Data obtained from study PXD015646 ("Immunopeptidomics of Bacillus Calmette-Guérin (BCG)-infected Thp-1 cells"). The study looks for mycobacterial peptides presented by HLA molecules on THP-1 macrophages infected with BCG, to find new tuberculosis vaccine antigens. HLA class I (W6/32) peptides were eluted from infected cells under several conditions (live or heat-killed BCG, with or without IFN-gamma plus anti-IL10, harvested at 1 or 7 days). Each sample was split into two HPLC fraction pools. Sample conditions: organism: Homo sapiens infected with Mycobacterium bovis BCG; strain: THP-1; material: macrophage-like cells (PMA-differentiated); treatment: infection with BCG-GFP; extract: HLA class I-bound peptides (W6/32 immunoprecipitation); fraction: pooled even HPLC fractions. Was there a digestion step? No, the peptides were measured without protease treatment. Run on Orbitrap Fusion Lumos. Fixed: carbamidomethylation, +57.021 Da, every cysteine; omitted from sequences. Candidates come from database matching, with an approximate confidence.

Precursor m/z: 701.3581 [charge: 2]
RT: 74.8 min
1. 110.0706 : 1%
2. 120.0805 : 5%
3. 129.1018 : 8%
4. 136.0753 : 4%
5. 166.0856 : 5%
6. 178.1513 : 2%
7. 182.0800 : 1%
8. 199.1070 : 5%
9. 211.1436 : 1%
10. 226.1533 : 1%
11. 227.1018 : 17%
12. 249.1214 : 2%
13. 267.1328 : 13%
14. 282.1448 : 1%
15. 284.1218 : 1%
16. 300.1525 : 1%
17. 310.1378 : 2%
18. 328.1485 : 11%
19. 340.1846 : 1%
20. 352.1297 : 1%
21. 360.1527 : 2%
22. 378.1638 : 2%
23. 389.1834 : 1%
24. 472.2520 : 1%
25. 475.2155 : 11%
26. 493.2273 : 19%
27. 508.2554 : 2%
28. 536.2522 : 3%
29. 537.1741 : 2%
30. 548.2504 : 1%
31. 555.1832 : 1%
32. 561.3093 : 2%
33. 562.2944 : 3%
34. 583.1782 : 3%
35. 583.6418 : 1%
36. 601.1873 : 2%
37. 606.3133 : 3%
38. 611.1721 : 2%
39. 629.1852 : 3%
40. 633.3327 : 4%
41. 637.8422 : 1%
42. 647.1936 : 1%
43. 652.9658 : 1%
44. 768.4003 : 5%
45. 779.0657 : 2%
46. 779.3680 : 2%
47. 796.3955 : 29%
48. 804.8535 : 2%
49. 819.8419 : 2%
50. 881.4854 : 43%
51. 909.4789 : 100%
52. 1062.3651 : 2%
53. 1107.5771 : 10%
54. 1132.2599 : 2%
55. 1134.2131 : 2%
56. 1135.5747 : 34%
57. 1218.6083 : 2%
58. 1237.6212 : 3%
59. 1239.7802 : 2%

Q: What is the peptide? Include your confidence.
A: RLYEAYLPETF - 0.99

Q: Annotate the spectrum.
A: y1 (166.0856), y2 (267.1328), y4 (493.2273), y5 (606.3133), b4 (562.2944), b5 (633.3327), b6 (796.3955), b7 (909.4789), b9 (1135.5747), y2-H2O (249.1214), y3-H2O (378.1638), y4-H2O (475.2155), b6-NH3 (779.3680), b10-H2O (1218.6083), a6 (768.4003), a7 (881.4854), a9 (1107.5771), internal-PE-CO (199.1070), internal-LP (211.1436), internal-PE (227.1018), internal-PET-H2O (310.1378), internal-PET (328.1485), internal-LPE (340.1846), imm. F (120.0805), imm. Y (136.0753)

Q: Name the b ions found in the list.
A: b4, b5, b6, b7 and b9.

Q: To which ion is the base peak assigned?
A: The peak at m/z 909.4789 is b7: the first 7 residues (RLYEAYL), charge 1+.

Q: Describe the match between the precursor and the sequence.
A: The calculated m/z equals 701.3561; accordingly, the error equals +2.9 ppm.

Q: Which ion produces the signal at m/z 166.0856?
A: The identity of the m/z 166.0856 peak is y1: the last residue (F), charge 1+.